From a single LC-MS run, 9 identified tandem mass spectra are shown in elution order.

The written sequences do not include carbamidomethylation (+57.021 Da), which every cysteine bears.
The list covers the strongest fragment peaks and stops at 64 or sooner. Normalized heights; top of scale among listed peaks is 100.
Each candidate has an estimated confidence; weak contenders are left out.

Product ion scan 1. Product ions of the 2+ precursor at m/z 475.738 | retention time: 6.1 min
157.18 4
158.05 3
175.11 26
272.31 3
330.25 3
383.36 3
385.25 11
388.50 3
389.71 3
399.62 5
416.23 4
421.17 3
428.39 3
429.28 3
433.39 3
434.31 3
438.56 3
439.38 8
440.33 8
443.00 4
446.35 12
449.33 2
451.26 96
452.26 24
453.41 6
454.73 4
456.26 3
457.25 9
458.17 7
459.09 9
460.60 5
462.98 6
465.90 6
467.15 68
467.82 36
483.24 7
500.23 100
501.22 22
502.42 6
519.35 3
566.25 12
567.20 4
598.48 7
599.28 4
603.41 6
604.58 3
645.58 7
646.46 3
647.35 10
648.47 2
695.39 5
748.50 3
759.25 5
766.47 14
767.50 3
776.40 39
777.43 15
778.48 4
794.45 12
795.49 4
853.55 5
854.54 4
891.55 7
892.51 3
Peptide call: RVEDFER, 0.99
Calculated mass: 949.4617 Da | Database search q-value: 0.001 | Source protein: Hypothetical_protein_-_conserved (LINF_300005900, A0A6L0XJ62) | Measured neutral mass: 949.461 Da
Peaks accounted for: b4 = 500.23, y3 = 451.26, parent-H2O++ = 467.15, b6 = 776.40, y1 = 175.11, y3 iso1 = 452.26, b4 iso1 = 501.22, b6 iso1 = 777.43, y4 = 566.25, y6 = 794.45, b3 = 385.25, b5 = 647.35, b4-NH3 = 483.24, y5 = 695.39, y4 iso1 = 567.20, y6 iso1 = 795.49, y1-H2O = 157.18, y3-NH3 = 434.31, b5 iso1 = 648.47

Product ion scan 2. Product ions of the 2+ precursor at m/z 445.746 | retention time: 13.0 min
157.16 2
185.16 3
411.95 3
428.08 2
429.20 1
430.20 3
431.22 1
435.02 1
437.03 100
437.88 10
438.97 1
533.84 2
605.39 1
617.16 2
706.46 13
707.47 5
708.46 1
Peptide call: ALTSELEK, 0.90
Calculated mass: 889.4757 Da | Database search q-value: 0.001 | Source protein: 40S ribosomal protein S7 (LINF_010009200, A0A6L0WGP7) | Measured neutral mass: 889.477 Da
Peaks accounted for: parent-H2O++ = 437.03, y6 = 706.46, y6 iso1 = 707.47, b2 = 185.16

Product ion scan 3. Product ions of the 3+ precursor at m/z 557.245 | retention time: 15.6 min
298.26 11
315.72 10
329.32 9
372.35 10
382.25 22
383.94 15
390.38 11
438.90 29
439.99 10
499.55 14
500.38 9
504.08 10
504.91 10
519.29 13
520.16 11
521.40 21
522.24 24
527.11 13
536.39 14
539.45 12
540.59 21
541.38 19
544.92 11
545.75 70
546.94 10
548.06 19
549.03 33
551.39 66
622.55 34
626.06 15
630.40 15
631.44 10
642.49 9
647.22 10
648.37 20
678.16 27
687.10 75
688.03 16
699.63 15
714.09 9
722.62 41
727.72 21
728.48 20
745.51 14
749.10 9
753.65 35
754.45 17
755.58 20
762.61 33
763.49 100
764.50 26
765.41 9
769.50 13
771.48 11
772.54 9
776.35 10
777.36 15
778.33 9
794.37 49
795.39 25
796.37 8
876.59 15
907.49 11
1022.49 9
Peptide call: CHEYGFLDEEKDK, 0.99
Calculated mass: 1668.7090 Da | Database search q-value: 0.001 | Source protein: Small ribosomal subunit protein uS4 (LINF_070012400, A0A6L0XRV2) | Measured neutral mass: 1668.713 Da
Peaks accounted for: y6 = 763.49, y11++ = 687.10, parent-H2O+++ = 551.39, b6 = 794.37, b12-H2O++ = 753.65, y10++ = 622.55, b12++ = 762.61, y7++ = 438.90, y6 iso1 = 764.50, b6 iso1 = 795.39, y6++ = 382.25, y5 = 648.37, y12++ = 755.58, y7 = 876.59, y4 = 519.29, b7 = 907.49, b2 = 298.26, y3 = 390.38, b5 = 647.22, b8 = 1022.49

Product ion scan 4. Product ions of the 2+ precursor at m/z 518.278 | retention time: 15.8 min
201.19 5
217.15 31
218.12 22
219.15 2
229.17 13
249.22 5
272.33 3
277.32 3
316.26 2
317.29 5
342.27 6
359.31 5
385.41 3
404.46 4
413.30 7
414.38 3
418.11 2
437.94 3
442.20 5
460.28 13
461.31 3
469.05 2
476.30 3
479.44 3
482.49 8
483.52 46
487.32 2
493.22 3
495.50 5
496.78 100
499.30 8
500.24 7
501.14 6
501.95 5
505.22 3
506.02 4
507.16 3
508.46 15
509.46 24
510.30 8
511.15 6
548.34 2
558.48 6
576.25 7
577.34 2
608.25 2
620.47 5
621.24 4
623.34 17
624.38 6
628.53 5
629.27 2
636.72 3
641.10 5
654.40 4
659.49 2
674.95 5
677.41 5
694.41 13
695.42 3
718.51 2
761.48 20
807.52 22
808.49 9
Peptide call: VELAYTSPR, 0.99
Calculated mass: 1034.5397 Da | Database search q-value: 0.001 | Source protein: Elongation of fatty acids protein (LINJ_14_0700, A4HW10) | Measured neutral mass: 1034.541 Da
Peaks accounted for: parent-H2O++ = 509.46, y7 = 807.52, y5 = 623.34, y4 = 460.28, y6 = 694.41, b2 = 229.17, y7 iso1 = 808.49, b4 = 413.30, y5 iso1 = 624.38, y3 = 359.31, a2 = 201.19, y4 iso1 = 461.31, y2 = 272.33, y6 iso1 = 695.42, b6-H2O = 659.49

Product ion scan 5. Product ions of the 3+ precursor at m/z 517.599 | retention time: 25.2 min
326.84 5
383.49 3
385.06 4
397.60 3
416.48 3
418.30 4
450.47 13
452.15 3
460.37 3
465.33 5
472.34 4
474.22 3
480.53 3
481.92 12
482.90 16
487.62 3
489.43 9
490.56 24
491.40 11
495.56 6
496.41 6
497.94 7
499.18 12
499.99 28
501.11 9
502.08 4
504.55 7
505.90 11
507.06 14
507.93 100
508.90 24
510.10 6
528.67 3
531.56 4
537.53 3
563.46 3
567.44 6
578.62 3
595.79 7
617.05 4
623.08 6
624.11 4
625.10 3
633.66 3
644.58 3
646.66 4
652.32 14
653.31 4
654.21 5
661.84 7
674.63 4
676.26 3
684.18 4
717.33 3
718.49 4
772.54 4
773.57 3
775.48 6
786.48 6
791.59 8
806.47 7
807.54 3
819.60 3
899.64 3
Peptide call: NNTEITLIYANER, 0.90
Calculated mass: 1549.7736 Da | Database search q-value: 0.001 | Source protein: NADH-cytochrome b5 reductase (LINJ_22_0600, A4HZV4) | Measured neutral mass: 1549.775 Da
Peaks accounted for: y8++ = 490.56, y5 = 652.32, b8++ = 450.47, y4 = 489.43, b7 = 786.48, y3 = 418.30, y5 iso1 = 653.31, b8 = 899.64

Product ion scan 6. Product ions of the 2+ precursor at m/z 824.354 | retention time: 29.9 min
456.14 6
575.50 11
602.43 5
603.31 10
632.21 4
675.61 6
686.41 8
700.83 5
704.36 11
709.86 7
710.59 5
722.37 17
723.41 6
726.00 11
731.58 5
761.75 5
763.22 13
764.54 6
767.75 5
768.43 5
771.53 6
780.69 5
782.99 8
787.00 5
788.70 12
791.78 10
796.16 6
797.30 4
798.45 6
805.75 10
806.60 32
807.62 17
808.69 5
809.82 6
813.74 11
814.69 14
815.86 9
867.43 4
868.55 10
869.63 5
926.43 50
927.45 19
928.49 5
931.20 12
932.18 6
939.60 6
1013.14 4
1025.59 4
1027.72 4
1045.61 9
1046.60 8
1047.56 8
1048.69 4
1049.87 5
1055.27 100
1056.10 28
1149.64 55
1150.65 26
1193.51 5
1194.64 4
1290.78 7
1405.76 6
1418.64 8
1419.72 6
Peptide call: FSAESTVYCFPEPN, 0.90
Calculated mass: 1646.6923 Da | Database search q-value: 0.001 | Source protein: Hypothetical_protein_-_conserved (LINF_350031300, A0A6L0XQK9) | Measured neutral mass: 1646.693 Da
Peaks accounted for: y7 = 926.43, y7 iso1 = 927.45, b7 = 722.37, y6 = 763.22, b7-H2O = 704.36, y5 = 603.31, b9 = 1045.61, b12 = 1418.64, y4 = 456.14, b12 iso1 = 1419.72, b7 iso1 = 723.41, y8 = 1025.59, b8-H2O = 867.43

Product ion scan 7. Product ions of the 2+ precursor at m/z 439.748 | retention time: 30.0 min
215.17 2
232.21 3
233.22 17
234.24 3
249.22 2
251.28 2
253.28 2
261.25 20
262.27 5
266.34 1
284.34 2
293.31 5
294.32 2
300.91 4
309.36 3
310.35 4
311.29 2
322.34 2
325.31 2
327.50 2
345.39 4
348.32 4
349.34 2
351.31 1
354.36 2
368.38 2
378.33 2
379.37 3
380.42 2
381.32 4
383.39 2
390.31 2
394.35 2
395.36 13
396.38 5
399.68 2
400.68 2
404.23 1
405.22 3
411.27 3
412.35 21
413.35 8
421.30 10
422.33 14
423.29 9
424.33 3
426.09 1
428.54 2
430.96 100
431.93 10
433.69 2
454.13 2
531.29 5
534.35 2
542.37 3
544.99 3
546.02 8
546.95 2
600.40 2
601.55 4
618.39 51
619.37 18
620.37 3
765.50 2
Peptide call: LFSWLGR, 0.95
Calculated mass: 877.4810 Da | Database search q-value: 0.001 | Source protein: U3 small nucleolar RNA-associated protein 6 N-terminal domain-containing protein (LINJ_35_1980, A4IB97) | Measured neutral mass: 877.481 Da
Peaks accounted for: parent-H2O++ = 430.96, y5 = 618.39, b2 = 261.25, y5 iso1 = 619.37, a2 = 233.22, y4 = 531.29, y3 = 345.39, b3 = 348.32, y2 = 232.21, y5-H2O = 600.40, y6 = 765.50

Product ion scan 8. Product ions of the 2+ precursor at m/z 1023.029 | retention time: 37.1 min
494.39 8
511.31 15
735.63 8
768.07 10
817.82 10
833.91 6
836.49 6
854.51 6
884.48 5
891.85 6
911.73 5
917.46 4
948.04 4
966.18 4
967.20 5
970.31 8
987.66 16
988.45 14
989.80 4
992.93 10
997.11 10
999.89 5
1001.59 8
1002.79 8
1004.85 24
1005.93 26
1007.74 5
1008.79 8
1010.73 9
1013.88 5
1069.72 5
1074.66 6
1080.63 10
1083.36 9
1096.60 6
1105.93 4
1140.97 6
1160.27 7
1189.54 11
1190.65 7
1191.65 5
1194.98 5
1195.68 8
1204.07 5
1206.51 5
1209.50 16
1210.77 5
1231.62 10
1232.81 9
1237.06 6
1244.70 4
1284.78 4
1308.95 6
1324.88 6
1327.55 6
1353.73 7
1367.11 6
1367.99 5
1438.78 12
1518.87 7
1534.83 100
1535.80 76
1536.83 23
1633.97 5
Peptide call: ANILVPEVNSSWQGDFIR, 0.90
Calculated mass: 2044.0378 Da | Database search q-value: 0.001 | Source protein: Dihydrolipoamide acetyltransferase component of pyruvate dehydrogenase complex (LINF_360034400, A0A6L0XS81) | Measured neutral mass: 2044.043 Da
Peaks accounted for: y13 = 1534.83, y13 iso1 = 1535.80, y17++ = 987.66, y10 = 1209.50, b5 = 511.31, b13 = 1438.78, y14++ = 817.82, y13++ = 768.07, b5-NH3 = 494.39, a11 = 1096.60, b8 = 836.49, y14 = 1633.97

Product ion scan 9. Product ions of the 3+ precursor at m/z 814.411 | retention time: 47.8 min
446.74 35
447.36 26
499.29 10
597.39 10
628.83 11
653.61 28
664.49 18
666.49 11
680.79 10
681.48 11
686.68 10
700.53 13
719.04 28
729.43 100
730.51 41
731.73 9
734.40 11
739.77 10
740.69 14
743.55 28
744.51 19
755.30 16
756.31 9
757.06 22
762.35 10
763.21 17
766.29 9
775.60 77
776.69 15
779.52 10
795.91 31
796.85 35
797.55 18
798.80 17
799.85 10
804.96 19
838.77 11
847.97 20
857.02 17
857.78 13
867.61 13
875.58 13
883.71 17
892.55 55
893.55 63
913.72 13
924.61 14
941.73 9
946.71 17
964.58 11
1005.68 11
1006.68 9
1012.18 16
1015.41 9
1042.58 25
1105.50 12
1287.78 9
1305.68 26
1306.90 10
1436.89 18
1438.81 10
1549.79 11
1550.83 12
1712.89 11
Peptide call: TSTAVFENILNDMIYPSDVVGR, 0.90
Calculated mass: 2440.1944 Da | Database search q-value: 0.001 | Source protein: 40S ribosomal protein S7 (LINF_010009200, A0A6L0WGP7) | Measured neutral mass: 2440.211 Da
Peaks accounted for: y7 = 729.43, b14++ = 775.60, y8 = 892.55, y7 iso1 = 730.51, y8++ = 446.74, y14++ = 796.85, b12++ = 653.61, b13++ = 719.04, b12 = 1305.68, b15-H2O++ = 847.97, b13 = 1436.89, b15++ = 857.02, b20++ = 1105.50, b14 iso1 = 1550.83, y9 = 1005.68, b15 = 1712.89, b14 = 1549.79

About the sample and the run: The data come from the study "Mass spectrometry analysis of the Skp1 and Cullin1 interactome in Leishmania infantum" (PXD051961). In terms of species, the sample is from Leishmania infantum. Sample details: material: promastigote cells; genotype: 3xmyc-mCherry::CUL1 tagged; treatment: anti-myc pull-down, bait CUL1; extract: anti-myc immunoprecipitate, on-bead tryptic digest. The digest was prepared with trypsin. Recorded with CID fragmentation (instrument: LTQ Orbitrap Velos). Fragment masses are of low resolution, good to about 0.5 m/z.